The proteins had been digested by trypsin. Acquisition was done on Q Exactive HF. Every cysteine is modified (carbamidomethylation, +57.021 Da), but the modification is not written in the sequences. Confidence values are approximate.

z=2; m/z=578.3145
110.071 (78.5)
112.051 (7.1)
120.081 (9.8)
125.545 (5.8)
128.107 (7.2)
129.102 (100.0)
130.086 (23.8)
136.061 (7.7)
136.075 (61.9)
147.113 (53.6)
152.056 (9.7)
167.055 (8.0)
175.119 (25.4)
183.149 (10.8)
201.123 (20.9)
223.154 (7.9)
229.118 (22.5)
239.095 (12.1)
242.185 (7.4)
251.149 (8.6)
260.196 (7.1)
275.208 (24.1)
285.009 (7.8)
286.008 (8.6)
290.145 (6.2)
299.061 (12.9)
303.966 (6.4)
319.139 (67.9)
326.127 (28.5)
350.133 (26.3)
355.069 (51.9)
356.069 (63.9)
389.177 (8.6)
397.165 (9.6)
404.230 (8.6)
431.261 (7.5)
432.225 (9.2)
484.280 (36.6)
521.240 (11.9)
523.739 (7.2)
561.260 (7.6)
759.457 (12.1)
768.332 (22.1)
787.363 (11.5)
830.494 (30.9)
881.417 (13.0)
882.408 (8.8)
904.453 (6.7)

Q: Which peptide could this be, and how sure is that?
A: MGHALEEIKK (very strong, 99%)

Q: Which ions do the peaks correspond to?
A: 110.071 is imm(H), 129.102 is y1-H2O, 130.086 is y1-NH3, 147.113 is y1, 275.208 is y2, 326.127 is b3, 397.165 is b4, 484.280 is y8²⁺, 759.457 is y6, 768.332 is b7, 830.494 is y7, 881.417 is b8

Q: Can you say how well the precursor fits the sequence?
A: The calculated value is m/z 578.3132, and the resulting error is +2.3 ppm.

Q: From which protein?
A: KH domain-containing, RNA-binding, signal transduction-associated protein 3 (Khdrbs3, Q9R226), residues 144 to 153.